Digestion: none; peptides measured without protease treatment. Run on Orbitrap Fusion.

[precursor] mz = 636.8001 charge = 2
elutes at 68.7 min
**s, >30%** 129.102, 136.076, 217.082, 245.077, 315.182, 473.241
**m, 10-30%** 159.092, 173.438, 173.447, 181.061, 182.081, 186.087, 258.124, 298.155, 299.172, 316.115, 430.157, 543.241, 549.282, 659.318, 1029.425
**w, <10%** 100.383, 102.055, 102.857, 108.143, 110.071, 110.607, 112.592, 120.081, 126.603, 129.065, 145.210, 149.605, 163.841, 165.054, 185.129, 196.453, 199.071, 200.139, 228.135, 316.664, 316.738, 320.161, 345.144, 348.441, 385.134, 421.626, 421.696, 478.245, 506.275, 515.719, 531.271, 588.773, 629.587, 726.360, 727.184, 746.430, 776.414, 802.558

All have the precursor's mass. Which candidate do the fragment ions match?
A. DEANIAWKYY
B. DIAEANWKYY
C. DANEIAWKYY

Best fit: A
Matches (b and y ions) = 8 for A, 4 for B and 6 for C.

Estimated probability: 0.99
Marked peaks: 102.055 is imm E | 136.076 is imm Y | 159.092 is imm W | 182.081 is y(1) | 185.129 is internal IA | 186.087 is internal AN | 200.139 is internal NI-CO | 217.082 is a(2) | 228.135 is internal NI | 245.077 is b(2) | 258.124 is internal AW | 299.172 is internal ANI | 315.182 is internal WK | 316.115 is b(3) | 345.144 is y(2) | 430.157 is b(4) | 473.241 is y(3) | 478.245 is internal WKY | 543.241 is b(5) | 549.282 is internal AWKY | 659.318 is y(4)